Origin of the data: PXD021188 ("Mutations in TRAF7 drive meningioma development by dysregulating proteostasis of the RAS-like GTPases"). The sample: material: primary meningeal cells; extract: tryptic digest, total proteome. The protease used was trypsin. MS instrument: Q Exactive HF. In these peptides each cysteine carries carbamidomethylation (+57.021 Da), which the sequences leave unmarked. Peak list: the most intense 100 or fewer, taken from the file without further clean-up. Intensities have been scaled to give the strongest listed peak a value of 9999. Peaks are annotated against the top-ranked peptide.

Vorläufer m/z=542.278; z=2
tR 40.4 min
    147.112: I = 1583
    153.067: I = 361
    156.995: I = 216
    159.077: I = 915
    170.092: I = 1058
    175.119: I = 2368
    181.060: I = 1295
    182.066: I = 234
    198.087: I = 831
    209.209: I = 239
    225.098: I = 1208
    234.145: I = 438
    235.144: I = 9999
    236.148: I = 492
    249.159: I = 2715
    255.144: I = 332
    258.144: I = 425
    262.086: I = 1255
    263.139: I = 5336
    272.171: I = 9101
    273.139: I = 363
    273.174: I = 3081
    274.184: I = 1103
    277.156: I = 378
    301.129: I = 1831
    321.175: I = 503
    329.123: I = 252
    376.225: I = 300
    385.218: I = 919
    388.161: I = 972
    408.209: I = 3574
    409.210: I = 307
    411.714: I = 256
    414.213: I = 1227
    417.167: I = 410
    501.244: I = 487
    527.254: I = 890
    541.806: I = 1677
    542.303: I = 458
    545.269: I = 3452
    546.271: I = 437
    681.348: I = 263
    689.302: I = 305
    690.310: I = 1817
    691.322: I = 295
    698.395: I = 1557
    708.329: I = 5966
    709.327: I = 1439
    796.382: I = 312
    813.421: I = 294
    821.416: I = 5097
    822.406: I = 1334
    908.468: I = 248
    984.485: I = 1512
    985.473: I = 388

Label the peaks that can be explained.
147.11: y1 +K
234.15: y2 +S
321.18: y3 +S
408.21: y4 +S
545.27: y5 +H
273.14: y5++
708.33: y6 +Y
821.42: y7 +I
984.49: y8 +Y
263.14: b2 +VY
376.23: b3 +I
527.25: y5-H2O
690.31: y6-H2O
235.14: a2
225.10: HS internal
249.16: YI-CO internal
277.16: YI internal
301.13: YH internal
388.16: YHS internal
414.21: IYH internal
501.24: IYHS internal
236.15: a2 iso1
409.21: y4 iso1
546.27: y5 iso1
709.33: y6 iso1

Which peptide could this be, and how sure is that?
VYIYHSSSK [0.99]

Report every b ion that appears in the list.
b2 and b3.

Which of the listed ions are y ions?
y1, y2, y3, y4, y5, y6, y7 and y8.

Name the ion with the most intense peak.
The ion a2 accounts for m/z 235.144: the first 2 residues (VY), charge 1+, minus CO.